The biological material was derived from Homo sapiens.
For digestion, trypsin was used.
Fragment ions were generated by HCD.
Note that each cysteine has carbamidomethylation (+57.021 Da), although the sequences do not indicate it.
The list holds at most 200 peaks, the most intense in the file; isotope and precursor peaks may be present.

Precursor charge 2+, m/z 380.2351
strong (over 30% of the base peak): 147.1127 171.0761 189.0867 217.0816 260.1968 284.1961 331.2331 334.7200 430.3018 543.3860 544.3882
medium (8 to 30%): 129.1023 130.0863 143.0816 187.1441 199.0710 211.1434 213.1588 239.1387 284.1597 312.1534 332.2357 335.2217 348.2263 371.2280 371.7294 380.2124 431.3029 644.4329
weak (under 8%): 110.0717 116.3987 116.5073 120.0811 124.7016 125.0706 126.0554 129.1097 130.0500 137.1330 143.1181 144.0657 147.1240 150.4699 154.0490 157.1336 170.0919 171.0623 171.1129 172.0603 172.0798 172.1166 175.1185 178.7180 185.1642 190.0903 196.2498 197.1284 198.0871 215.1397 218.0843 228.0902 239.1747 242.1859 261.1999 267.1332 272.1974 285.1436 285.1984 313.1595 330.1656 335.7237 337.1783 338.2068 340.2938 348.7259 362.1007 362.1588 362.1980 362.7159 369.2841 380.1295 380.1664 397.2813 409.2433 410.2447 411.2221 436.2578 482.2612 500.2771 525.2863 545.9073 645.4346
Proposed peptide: N(deam)TLVALK
Confidence: 0.99
Modifications: deamidation on N1 | Elemental formula: C34H62N8O11 | Explained intensity: 68% | Bond coverage: 6 of 6 | Organism: Homo sapiens
Annotated peaks: 129.1023 = y1-H2O | 130.0863 = y1-NH3 | 143.1181 = internal-VA-CO | 147.1127 = y1 | 171.1129 = internal-VA | 172.1166 = internal-VA+i | 185.1642 = internal-LV-CO | 187.1441 = internal-TL-CO | 189.0867 = a2 | 190.0903 = a2+i | 197.1284 = internal-TL-H2O | 199.0710 = b2-H2O | 213.1588 = internal-LV | 215.1397 = internal-TL | 217.0816 = b2 | 218.0843 = b2+i | 242.1859 = y2-H2O | 260.1968 = y2 | 261.1999 = y2+i | 272.1974 = y5^2 | 284.1961 = internal-LVA | 285.1984 = internal-LVA+i | 312.1534 = b3-H2O | 313.1595 = b3-H2O+i | 330.1656 = b3 | 331.2331 = y3 | 332.2357 = y3+i | 371.2280 = prec-H2O^2 | 371.7294 = prec-H2O^2+i | 397.2813 = internal-LVAL | 411.2221 = b4-H2O | 430.3018 = y4 | 431.3029 = y4+i | 482.2612 = b5-H2O | 543.3860 = y5 | 544.3882 = y5+i | 644.4329 = y6 | 645.4346 = y6+i